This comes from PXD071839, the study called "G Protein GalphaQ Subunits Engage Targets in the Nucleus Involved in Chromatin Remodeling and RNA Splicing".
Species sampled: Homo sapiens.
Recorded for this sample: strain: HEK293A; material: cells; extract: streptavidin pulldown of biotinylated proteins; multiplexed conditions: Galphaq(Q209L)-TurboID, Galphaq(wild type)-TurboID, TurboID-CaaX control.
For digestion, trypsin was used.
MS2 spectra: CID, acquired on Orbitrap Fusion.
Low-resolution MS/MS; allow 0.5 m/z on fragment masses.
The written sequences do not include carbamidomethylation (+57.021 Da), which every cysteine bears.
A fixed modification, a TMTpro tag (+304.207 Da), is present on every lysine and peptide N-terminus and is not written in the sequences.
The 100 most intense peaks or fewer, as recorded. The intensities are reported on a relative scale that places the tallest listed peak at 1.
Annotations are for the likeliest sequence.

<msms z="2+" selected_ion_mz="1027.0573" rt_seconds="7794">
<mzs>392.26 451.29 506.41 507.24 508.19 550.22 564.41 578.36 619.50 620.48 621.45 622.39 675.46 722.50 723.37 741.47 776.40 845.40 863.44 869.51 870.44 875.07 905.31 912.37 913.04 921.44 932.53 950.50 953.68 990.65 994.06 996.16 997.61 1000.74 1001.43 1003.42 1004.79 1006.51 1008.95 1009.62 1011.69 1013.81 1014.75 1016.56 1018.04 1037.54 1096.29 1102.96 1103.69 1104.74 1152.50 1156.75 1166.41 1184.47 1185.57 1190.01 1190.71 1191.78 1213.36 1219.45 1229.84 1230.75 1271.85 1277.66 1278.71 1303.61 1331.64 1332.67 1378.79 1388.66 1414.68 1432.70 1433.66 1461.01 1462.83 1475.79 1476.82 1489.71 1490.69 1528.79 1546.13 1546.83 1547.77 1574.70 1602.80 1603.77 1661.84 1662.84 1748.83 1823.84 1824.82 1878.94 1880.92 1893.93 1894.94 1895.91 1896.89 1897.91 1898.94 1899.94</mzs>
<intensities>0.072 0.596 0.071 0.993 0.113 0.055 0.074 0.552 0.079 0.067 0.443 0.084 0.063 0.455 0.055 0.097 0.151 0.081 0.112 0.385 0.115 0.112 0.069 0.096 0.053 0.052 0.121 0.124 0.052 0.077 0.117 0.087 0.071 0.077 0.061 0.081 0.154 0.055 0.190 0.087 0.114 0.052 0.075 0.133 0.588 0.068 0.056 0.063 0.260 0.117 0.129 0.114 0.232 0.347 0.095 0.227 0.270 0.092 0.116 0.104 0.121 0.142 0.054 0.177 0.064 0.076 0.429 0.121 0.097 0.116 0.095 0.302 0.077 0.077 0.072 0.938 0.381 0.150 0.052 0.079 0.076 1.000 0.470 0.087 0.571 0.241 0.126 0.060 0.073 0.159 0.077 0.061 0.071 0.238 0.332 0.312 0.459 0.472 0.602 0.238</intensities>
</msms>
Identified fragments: b1 (392.26) | y1 (451.29) | b2 (507.24) | b2 isotope (508.19) | a3 (550.22) | y2 (564.41) | b3 (578.36) | y3 (621.45) | y3 isotope (622.39) | b4 (675.46) | y4 (722.50) | y4 isotope (723.37) | b5 (776.40) | b6-H2O (845.40) | b6 (863.44) | y5 (869.51) | y5 isotope (870.44) | b7-H2O (932.53) | b7 (950.50) | y6 (1016.56) | precursor-H2O++ (1018.04) | b8 (1037.54) | y7 (1103.69) | y7 isotope (1104.74) | b9 (1184.47) | b9 isotope (1185.57) | y8 (1190.71) | y8 isotope (1191.78) | y9 (1277.66) | y9 isotope (1278.71) | a10 (1303.61) | b10 (1331.64) | b10 isotope (1332.67) | y10 (1378.79) | b11-H2O (1414.68) | b11 (1432.70) | b11 isotope (1433.66) | y11 (1475.79) | y11 isotope (1476.82) | b12 (1489.71) | b12 isotope (1490.69) | y12-H2O (1528.79) | y12 (1546.83) | y12 isotope (1547.77) | b13 (1602.80) | b13 isotope (1603.77) | y13 (1661.84) | y13 isotope (1662.84)
Top hit: SDAPTSSSFFTGLK 0.99
Modifications: only the fixed ones
Molecular formula: C80[13C]14H147N17[15N]4O29
Matched intensity: 64%
Cleavages seen: 13 of 13
From protein: SH3 domain-binding protein 4 (SH3BP4, Q9P0V3)
Taxon: Homo sapiens
Measured neutral mass: 2052.100 Da
Stretches of unproven order: none